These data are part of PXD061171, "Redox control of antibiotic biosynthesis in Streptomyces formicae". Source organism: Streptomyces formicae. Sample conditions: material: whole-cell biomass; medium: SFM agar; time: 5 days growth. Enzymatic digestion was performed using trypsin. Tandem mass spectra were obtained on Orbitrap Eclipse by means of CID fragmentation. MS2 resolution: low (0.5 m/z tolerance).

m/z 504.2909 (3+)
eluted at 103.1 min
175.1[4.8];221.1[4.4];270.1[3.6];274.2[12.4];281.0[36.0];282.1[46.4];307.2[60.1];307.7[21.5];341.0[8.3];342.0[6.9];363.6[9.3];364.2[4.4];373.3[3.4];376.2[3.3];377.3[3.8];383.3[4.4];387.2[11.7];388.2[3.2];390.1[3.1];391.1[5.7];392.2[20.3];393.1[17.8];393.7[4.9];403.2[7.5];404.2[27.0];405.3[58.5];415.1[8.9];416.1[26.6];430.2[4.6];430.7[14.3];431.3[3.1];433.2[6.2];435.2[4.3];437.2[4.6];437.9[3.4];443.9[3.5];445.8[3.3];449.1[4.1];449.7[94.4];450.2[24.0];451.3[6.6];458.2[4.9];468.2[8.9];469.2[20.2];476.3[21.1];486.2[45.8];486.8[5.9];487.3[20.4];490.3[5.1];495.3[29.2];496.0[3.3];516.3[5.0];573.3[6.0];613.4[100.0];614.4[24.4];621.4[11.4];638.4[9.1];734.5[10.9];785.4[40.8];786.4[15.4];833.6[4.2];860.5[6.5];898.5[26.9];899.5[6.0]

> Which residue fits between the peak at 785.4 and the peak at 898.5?
Gap 113.1: leucine or isoleucine (L/I), residue mass 113.1.

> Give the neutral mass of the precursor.
It comes to 1509.851 Da, via (m/z − 1.00728) × 3.

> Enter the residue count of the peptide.
It contains 10 residues.

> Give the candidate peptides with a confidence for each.
(tmtpro)-FGEFLPLLDR (confidence 0.99)

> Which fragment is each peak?
y1: 175.1
y5++: 307.2
y6++: 363.6
y3: 403.2
b5++: 449.7
y4: 516.3
y5: 613.4
y5 M+1: 614.4
b3: 638.4
b4: 785.4
b4 M+1: 786.4
b5: 898.5
b5 M+1: 899.5

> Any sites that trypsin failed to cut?
No missed cleavages.

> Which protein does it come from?
Coenzyme F420-dependent N5,N10-methylene tetrahydromethanopterin reductase-related flavin-dependent oxidoreductase (KY5_3997, A0A291QC36), residues 132 to 141 (shared; other genes: 1).

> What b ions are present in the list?
b3, b4 and b5.

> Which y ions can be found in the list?
y1, y3, y4, y5 and y6.